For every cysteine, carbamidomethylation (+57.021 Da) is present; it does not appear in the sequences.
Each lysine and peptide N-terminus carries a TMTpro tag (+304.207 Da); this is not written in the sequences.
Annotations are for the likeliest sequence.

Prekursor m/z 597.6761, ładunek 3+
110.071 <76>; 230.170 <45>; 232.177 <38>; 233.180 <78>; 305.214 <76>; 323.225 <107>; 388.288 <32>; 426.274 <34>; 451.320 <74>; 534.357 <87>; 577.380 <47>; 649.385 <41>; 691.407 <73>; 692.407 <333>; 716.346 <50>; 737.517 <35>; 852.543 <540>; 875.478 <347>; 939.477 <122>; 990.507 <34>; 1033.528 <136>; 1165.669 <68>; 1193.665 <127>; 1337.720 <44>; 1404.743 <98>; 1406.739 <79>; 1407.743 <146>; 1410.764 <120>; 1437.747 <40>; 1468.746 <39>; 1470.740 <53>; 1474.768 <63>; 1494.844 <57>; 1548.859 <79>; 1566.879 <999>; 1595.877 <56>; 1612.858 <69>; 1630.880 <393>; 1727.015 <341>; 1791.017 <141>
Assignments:
305.214: cleaved tag
451.320: y1
534.357: y2-CH4SO
649.385: y3-CH4SO
737.517: b1
852.543: b2
875.478: y5-CH4SO
939.477: y5
990.507: y6-CH4SO
1165.669: a5
1193.665: b5
1791.017: precursor
Rank 1: KDPEDM(+15.99)K
Assignment confidence: almost certain, 99%
Lower-ranked matches: none
Molecular formula: C59[13C]21H134N12[15N]6O24S
Monoisotopic mass: 1790.0066 Da
Matched intensity: 31%
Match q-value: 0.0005
Neutral mass: 1790.006 Da
Order not fixed by the main ion series: P3-D5

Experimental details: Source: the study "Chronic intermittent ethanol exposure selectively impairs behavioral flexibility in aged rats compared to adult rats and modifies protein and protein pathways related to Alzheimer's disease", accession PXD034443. Species of origin: Rattus norvegicus. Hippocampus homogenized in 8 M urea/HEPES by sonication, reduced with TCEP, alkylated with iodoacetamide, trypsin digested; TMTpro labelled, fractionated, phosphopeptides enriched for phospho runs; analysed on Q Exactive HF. The sample: material: hippocampus; time: aged (70 weeks old at start); tmt mix: ethanol gavage and water gavage rats; fraction: 2. The proteins had been digested by trypsin. Spectra from Q Exactive HF.